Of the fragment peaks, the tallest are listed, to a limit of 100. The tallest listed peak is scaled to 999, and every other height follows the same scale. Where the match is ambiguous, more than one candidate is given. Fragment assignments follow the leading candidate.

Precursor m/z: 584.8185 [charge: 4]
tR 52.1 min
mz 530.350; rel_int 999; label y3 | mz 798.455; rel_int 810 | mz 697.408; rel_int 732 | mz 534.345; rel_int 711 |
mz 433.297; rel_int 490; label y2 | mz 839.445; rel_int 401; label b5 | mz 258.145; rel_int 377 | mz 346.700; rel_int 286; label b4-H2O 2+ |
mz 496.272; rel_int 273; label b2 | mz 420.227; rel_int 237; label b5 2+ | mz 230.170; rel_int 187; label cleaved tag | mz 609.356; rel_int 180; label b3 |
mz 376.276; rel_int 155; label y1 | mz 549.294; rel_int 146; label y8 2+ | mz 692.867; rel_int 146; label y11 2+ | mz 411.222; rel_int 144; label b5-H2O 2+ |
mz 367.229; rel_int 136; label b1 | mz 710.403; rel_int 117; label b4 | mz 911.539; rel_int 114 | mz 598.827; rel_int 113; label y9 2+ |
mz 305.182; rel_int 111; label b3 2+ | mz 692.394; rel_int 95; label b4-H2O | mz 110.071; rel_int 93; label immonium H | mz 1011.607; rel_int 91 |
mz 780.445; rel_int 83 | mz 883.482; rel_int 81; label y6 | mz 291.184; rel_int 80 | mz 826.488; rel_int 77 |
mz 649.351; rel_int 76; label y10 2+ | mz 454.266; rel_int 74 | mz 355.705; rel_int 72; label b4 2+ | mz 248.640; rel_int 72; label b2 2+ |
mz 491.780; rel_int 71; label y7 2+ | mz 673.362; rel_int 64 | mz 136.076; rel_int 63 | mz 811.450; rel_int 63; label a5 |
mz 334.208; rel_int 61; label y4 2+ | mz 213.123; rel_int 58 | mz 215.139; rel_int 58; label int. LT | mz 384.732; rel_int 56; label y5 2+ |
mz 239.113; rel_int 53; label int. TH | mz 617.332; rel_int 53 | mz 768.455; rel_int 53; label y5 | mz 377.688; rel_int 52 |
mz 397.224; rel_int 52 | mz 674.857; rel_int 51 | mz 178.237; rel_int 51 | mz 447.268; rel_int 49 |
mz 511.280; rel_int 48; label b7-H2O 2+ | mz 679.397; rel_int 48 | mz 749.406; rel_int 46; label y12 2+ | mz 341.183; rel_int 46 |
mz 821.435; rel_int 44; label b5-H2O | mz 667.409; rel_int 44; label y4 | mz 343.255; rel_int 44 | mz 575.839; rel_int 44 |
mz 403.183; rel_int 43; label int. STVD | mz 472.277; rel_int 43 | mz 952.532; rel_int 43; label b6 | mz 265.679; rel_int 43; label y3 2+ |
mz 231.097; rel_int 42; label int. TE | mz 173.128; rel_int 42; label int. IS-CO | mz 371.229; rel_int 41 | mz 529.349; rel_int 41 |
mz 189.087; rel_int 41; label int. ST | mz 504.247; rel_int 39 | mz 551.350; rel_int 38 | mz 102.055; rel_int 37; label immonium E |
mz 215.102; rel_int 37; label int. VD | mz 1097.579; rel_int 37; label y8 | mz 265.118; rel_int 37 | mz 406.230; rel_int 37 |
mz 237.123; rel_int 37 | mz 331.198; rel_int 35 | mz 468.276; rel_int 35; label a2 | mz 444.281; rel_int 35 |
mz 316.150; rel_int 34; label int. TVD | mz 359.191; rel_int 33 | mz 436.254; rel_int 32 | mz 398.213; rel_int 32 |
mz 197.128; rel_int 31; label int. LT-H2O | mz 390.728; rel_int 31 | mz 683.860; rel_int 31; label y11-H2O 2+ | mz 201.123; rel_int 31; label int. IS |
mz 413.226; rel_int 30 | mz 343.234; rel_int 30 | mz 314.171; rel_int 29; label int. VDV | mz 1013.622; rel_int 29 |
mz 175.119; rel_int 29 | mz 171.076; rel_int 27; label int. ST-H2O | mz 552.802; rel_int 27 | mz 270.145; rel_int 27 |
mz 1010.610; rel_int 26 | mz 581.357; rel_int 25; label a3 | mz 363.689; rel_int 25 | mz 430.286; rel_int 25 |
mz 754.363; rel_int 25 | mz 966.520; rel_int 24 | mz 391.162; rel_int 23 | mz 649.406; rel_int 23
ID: [TMT6plex]-HELTEISTVDVDTHPGK[TMT6plex] (prob. 0.99)
Mods: a TMT 6/10/11-plex tag on the N-terminus and a TMT 6/10/11-plex tag on K17 | Elemental formula: C96[13C]8H168N24[15N]2O34 | Calculated mass: 2335.2425 Da | Mass error: +1.0 ppm | Cleavages seen: 16 of 16 | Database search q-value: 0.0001 | Source protein: AHNAK nucleoprotein (AHNAK, A0ABI8ARF9) | Measured neutral mass: 2335.245 Da

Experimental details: Derived from Felis catus. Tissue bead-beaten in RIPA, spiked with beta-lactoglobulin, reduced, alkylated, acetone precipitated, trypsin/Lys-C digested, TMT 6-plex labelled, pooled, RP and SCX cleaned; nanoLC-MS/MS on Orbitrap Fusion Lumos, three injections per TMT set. The proteins were cleaved with trypsin. MS instrument: Orbitrap Fusion Lumos.